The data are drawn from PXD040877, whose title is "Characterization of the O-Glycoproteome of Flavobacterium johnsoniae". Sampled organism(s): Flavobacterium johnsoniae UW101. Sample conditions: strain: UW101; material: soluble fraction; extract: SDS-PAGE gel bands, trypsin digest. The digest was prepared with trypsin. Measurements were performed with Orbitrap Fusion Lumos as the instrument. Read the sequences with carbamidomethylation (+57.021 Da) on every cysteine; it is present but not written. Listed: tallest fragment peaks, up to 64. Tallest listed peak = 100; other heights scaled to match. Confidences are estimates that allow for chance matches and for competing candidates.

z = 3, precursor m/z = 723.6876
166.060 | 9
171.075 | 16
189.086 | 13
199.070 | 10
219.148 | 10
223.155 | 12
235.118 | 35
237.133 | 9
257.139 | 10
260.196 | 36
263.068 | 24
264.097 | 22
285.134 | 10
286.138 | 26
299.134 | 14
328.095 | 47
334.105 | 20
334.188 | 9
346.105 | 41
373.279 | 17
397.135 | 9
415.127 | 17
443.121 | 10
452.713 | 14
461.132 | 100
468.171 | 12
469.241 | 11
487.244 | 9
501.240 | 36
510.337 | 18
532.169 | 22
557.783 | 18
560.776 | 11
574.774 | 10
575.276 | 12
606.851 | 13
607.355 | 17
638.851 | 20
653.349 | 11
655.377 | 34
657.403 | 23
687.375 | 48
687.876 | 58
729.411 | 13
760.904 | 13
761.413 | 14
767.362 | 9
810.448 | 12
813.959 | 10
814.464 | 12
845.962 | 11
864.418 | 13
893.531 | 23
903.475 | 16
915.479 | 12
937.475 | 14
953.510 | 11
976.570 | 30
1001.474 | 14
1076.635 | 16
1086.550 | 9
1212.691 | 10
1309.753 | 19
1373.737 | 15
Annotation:
* 189.086 = a2
* 199.070 = b2-H2O
* 260.196 = y2
* 286.138 = DAV internal
* 334.105 = M[+15.9949]DA internal
* 334.188 = PHV internal
* 346.105 = b3-H2O
* 373.279 = y3
* 461.132 = b4-H2O
* 510.337 = y4
* 532.169 = b5-H2O
* 606.851 = y10-CH4SO^2
* 607.355 = y10-CH4SO^2 M+1
* 638.851 = y10^2
* 655.377 = y11-CH4SO^2
* 657.403 = y5
* 687.375 = y11^2
* 687.876 = y11^2 M+1
* 760.904 = y12^2
* 810.448 = y13^2
* 813.959 = y14-CH4SO^2
* 814.464 = y14-CH4SO^2 M+1
* 845.962 = y14^2
* 893.531 = y7
* 903.475 = y15^2
* 976.570 = y8-CH4SO
* 1212.691 = y10-CH4SO
* 1309.753 = y11-CH4SO
* 1373.737 = y11
Candidate peptides:
#1 ESM[+15.9949]DAVFPHVM[+15.9949]HVFHILK (0.99)
PTMs: oxidation on M3 and oxidation on M11 | Formula: C99H149N25O26S2 | Mass error: -6.3 ppm | Share of listed intensity explained: 57% | Bond coverage: 11 of 17 | Protein match: Molybdopterin adenylyltransferase (Fjoh_4637, A5FAY6) | Taxon: Flavobacterium johnsoniae | Measured neutral mass: 2168.041 Da | Residues the ladder does not order: E1-M3, H9-M11, H12-V13, L17-K18